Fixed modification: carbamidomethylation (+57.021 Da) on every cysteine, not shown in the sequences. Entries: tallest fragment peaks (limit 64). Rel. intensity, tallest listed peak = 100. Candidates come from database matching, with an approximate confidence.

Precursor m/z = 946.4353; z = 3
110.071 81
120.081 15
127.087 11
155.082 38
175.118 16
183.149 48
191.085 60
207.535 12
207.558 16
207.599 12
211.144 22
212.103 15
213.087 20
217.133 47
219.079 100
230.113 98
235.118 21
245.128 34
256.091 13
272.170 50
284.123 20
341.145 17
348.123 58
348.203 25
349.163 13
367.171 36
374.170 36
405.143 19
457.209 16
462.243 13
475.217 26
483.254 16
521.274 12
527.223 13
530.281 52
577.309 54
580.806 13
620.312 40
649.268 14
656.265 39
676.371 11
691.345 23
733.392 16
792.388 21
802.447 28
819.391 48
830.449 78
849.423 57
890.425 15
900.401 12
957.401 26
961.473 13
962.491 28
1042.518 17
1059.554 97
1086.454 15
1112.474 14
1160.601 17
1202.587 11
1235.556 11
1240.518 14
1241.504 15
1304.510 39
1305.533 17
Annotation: y2 (230.113), y3 (367.171), y5 (577.309), y6 (691.345), y7 (792.388), y8 (849.423), y9 (962.491), y10 (1059.554), y10^2 (530.281), y11 (1160.601), y11^2 (580.806), b2 (219.079), b3 (348.123), b4 (405.143), b6 (649.268), b11 (1304.510), y2-H2O (212.103), y2-NH3 (213.087), y3-H2O (349.163), y4-H2O (462.243), y10-NH3 (1042.518), y10-H2O^2 (521.274), b2-CH4SO (155.082), b3-CH4SO (284.123), b4-CH4SO (341.145), b11-CH4SO (1240.518), a2 (191.085), internal-PL-CO (183.149), internal-PL (211.144), internal-PF-CO (217.133), internal-HP (235.118), internal-PF (245.128), internal-PLH (348.203), internal-FPE (374.170), internal-PFET (475.217), internal-PLGTN (483.254), internal-PEHY (527.223), internal-PEHYE (656.265), Imm-H (110.071), Imm-F (120.081)
ID: M[Oxidation]AEGPFPEHYEPFETPLGTNPLHPN
Probability correct: 0.99
Backbone bonds with an ion: 14 of 24
Order taken from the database: M1-A2, P5-F6, P7-E11, P12-E14, P21-L22, P24-N25

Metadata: Digestion was done with trypsin. Fragmentation: HCD; instrument: Q Exactive.